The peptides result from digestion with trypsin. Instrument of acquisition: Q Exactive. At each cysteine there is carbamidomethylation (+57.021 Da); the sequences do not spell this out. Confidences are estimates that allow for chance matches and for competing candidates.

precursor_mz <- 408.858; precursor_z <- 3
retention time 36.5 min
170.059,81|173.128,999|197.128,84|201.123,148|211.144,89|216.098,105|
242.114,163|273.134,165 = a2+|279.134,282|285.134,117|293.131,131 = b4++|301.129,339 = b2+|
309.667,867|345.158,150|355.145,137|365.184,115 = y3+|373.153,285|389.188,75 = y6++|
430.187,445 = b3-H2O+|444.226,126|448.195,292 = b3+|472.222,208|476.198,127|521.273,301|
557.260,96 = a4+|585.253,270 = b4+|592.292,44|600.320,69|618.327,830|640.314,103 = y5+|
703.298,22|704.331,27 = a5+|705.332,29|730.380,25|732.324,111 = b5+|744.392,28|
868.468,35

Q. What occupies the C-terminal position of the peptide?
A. The residue is lysine (K).

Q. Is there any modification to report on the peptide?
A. The answer is no.

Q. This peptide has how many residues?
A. Its length is 9 residues.

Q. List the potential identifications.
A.
1. HYFHFQSMK - 99%

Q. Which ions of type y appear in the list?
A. y3, y5 and y6.

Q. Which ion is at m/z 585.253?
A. m/z 585.253 corresponds to b4+, i.e. the first 4 residues (HYFH), charge 1+.